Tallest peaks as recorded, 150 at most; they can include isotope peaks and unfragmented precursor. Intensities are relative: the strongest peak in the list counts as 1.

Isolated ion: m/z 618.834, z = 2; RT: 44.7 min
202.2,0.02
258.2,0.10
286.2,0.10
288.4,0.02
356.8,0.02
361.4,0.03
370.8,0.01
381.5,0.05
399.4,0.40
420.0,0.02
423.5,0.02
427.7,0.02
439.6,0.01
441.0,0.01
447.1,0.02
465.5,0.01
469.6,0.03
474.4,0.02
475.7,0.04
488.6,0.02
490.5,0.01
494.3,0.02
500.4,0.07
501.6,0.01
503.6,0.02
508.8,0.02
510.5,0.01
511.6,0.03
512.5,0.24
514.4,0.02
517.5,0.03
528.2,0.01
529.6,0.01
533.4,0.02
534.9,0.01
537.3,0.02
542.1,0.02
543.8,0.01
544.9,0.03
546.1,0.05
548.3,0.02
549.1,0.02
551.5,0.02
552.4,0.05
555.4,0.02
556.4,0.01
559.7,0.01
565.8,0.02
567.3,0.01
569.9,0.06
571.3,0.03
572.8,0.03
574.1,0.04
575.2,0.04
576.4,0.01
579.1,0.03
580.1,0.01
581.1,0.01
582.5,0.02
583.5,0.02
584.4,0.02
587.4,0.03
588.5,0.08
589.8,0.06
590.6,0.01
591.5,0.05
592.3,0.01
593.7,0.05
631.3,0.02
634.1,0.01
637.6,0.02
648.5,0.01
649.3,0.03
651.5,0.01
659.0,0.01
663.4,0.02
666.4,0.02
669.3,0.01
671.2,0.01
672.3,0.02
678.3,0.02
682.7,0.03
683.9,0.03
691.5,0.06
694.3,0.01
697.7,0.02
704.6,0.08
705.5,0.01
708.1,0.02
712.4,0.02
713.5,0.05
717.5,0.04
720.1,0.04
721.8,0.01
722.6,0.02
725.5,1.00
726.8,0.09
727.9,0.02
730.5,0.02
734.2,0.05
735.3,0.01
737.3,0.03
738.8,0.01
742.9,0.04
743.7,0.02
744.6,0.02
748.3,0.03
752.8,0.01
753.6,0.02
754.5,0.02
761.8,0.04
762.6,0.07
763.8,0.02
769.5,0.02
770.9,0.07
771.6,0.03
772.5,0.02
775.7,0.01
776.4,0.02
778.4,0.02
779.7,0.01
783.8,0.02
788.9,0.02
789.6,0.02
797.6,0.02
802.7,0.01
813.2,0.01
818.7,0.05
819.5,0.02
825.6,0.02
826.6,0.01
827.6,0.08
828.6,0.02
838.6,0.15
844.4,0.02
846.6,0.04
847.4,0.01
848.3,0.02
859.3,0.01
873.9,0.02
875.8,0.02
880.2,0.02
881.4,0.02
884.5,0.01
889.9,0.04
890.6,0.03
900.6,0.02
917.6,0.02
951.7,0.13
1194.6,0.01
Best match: [Carbamidomethyl]-DLLLPQPDLR
Match probability: 40%
Alternative assignments: D[Carbamidomethyl]LLLPQPDLR (10%)
The peaks do not settle the modification site.
Peak assignments (first sequence):
258.2: a2
286.2: b2
399.4: b3
494.3: b4-H2O
500.4: y4
501.6: y4 iso1
512.5: b4
591.5: b5-H2O
592.3: b5-H2O iso1
725.5: y6
838.6: y7
951.7: y8

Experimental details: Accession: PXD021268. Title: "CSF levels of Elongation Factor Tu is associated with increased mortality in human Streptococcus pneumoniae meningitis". Organism: Homo sapiens. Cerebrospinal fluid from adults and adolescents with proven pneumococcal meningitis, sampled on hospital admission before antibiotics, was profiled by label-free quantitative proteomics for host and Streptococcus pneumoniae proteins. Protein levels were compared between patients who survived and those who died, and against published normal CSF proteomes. Recorded for this sample: material: cerebrospinal fluid; clinical group: pneumococcal meningitis; time: hospital admission, before antibiotics. The protein sample was treated with trypsin for digestion. The instrument was LTQ Orbitrap, and the fragmentation method was CID. MS2 resolution: low (0.5 m/z tolerance).